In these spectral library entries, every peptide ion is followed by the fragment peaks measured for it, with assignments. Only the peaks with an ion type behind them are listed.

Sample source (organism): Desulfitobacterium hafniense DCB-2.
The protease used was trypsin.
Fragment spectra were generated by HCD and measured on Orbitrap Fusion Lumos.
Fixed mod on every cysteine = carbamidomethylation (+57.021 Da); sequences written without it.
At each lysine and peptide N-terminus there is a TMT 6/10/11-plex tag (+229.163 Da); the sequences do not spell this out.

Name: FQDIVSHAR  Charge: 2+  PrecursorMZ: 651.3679
[110.0722 57] = immonium H
[120.0817 8] = immonium F
[158.0937 7] = y1-NH3
[175.1204 57] = y1
[181.1099 6] = HA-CO internal
[197.1048 10] = SH-CO internal
[209.1051 12] = HA internal
[225.1000 28] = SH internal
[230.1721 63] = whole tag
[244.0947 13] = QD internal
[246.1582 18] = y2
[296.1378 10] = SHA internal
[324.1704 4] = VSH internal
[349.2472 13] = a1
[357.1800 4] = QDI internal
[366.1916 16] = y3-NH3
[377.2423 24] = b1
[383.2187 13] = y3
[453.2245 15] = y4-NH3
[470.2513 10] = y4
[505.3019 13] = b2
[552.2938 5] = y5-NH3
[569.3204 9] = y5
[620.3298 100] = b3
[642.3604 6] = parent-H2O^2+
[642.8544 18] = parent-NH3^2+
[665.3787 8] = y6-NH3
[682.4047 57] = y6
[733.4146 51] = b4
[797.4320 10] = y7
[804.4905 6] = a5
[832.4835 37] = b5
[891.5185 5] = a6
[901.5061 19] = b6-H2O
[908.4637 5] = y8-NH3
[919.5167 37] = b6
[925.4911 22] = y8
Reliability: near certain, 99%

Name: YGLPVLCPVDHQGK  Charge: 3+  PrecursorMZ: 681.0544
[110.0721 26] = immonium H
[133.0441 19] = immonium C(cam)
[169.1349 14] = PV-CO internal
[197.1301 10] = PV internal
[225.0999 6] = DH-CO internal
[230.1720 27] = whole tag
[253.0952 12] = DH internal
[266.1270 6] = HQ internal
[310.2150 5] = LPV internal
[312.1580 11] = PVD internal
[349.7143 10] = y4^2+
[357.1619 8] = CPV internal
[365.2423 4] = a1
[376.2794 9] = y1
[381.1551 4] = DHQ internal
[393.2368 11] = b1
[407.2282 5] = y5^2+
[433.3012 62] = y2
[449.2180 3] = PVDH internal
[450.2592 27] = b2
[470.2475 4] = PVLC internal
[472.1900 5] = CPVD internal
[496.2839 4] = y7-H2O^2+
[505.2895 12] = y7^2+
[535.3494 20] = a3
[543.3510 5] = y3-H2O
[544.3342 13] = y3-NH3
[561.3613 46] = y3
[563.3442 100] = b3
[576.7926 2] = y8-NH3^2+
[577.2798 3] = PVDHQ internal
[585.3057 3] = y8^2+
[660.3974 10] = b4
[675.3849 2] = parent-NH3^3+
[698.4211 32] = y4
[731.4717 18] = a5
[759.4668 69] = b5
[813.4487 20] = y5
[844.5562 7] = a6
[872.5518 39] = b6
[912.5170 7] = y6
[991.5580 3] = y7-H2O
[992.5560 3] = y7-H2O M+1
[1004.5881 10] = a7
[1009.5708 28] = y7
[1032.5833 21] = b7
[1169.6029 6] = y8
[1343.7330 5] = b10
[1344.7360 6] = b10 M+1
Reliability: near certain, 99%

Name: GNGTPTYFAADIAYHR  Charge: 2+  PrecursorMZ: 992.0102
[110.0724 38] = immonium H
[136.0773 10] = immonium Y
[158.0942 8] = y1-NH3
[175.1207 75] = y1
[230.1725 46] = whole tag
[287.1941 12] = b1
[295.1543 26] = y2-NH3
[301.1326 20] = YH internal
[312.1809 24] = y2
[401.2395 25] = b2
[430.2654 10] = a3
[458.2191 16] = y3-NH3
[458.2601 34] = b3
[475.2444 14] = y3
[531.3153 59] = a4
[546.2839 16] = y4
[559.3103 74] = b4
[659.3685 100] = y5
[757.4151 14] = b6
[892.4797 15] = a7
[920.4774 23] = b7
[1063.5444 13] = y9
[1064.5448 14] = y9 M+1
[1324.6453 16] = b11
[1424.7041 20] = y12
Reliability: near certain, 99%

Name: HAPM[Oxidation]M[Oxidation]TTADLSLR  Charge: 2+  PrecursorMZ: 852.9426
[158.0938 5] = y1-NH3
[175.1205 27] = y1
[230.1723 86] = whole tag
[271.1790 7] = y2-NH3
[288.2057 5] = y2
[339.2376 77] = a1
[358.2120 6] = y3-NH3
[367.2328 100] = b1
[375.2386 7] = y3
[410.2756 20] = a2
[438.2708 80] = b2
[488.3238 90] = y4
[603.3521 5] = y5
[618.3624 4] = b4-CH4SO
[674.3895 16] = y6
[775.4381 33] = y7
[820.9432 20] = parent-CH4SO^2+
[859.4614 5] = y8-NH3
[876.4866 16] = y8
[959.5244 13] = y9-CH4SO
[1153.5625 6] = b9-CH4SO
[1203.6150 21] = y11-CH4SO
[1274.6517 8] = y12-CH4SO
Reliability: near certain, 99%